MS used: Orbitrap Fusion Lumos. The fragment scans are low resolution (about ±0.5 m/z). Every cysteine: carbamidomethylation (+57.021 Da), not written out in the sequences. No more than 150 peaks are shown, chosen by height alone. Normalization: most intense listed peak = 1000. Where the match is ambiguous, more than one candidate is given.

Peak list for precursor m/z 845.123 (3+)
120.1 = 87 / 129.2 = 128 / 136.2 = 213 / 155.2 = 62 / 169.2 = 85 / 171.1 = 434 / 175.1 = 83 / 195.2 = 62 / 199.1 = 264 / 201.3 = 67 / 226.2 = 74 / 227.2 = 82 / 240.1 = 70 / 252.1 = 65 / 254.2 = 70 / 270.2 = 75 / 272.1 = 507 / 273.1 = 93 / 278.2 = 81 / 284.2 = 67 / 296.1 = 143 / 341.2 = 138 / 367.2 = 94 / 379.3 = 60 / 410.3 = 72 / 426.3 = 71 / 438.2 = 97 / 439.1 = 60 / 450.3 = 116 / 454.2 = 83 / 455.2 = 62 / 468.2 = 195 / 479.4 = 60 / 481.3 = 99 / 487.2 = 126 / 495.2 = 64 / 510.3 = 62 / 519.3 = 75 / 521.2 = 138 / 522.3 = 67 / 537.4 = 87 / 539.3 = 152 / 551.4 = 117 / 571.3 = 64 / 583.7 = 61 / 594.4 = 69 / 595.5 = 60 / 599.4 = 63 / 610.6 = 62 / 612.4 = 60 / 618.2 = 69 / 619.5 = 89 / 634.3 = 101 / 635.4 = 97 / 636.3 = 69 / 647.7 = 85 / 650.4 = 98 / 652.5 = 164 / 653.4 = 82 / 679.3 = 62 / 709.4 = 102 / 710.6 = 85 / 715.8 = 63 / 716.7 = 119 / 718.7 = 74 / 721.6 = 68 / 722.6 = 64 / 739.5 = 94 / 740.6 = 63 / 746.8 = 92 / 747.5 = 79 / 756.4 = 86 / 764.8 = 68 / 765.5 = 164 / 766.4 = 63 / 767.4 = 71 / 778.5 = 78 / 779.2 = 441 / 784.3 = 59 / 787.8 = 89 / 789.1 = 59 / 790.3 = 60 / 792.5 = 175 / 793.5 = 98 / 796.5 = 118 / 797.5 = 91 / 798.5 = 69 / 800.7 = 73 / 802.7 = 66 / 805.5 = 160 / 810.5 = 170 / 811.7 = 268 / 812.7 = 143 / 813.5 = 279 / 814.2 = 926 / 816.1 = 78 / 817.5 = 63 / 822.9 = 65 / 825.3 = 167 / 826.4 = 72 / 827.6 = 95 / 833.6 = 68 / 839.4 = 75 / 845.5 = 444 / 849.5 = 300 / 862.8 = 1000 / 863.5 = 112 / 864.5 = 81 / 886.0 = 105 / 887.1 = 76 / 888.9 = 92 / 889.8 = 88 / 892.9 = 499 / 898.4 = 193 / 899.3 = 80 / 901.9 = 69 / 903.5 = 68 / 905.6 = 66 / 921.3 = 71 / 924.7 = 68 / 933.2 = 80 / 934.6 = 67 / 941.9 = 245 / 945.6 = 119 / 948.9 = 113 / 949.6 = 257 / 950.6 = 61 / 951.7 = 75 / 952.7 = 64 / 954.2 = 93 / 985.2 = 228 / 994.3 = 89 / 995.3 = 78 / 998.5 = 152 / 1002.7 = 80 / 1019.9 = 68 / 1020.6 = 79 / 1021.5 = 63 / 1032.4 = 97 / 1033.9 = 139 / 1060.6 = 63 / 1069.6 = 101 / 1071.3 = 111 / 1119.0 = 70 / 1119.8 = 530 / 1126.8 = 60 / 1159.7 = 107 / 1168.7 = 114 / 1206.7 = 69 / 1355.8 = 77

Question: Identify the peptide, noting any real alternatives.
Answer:
1) TPPTAALSAPPPLISTLGGRPVS[Phospho]PR (0.98)

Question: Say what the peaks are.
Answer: {"862.8": "y16^2", "814.2": "y15^2", "1119.8": "y22^2", "272.1": "y2", "892.9": "y18-98^2", "779.2": "y23^3", "171.1": "a2", "849.5": "y17-98^2", "813.5": "y16-98^2", "199.1": "b2", "468.2": "b5", "810.5": "b9", "652.5": "b7", "765.5": "y14^2", "998.5": "b21^2 or y19^2", "539.3": "b6", "296.1": "b3", "1033.9": "y20^2", "341.2": "y3-98", "521.2": "y4-17 or b6-18", "551.4": "b12^2", "450.3": "b5-18", "739.5": "b8", "175.1": "y1", "653.4": "b7 isotope", "254.2": "y2-18", "1206.7": "y11", "905.6": "y8"}

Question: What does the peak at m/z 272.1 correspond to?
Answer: The ion at m/z 272.1 is y2, corresponding to the last 2 residues (PR), charge 1+.

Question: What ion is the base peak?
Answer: m/z 862.8 is due to y16^2, that is, the last 16 residues (PPPLISTLGGRPVSPR), charge 2+.

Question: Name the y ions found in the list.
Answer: y1, y2, y8, y11, y14, y15, y16, y20, y22 and y23.

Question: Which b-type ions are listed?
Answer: b2, b3, b5, b6, b7, b8, b9 and b12.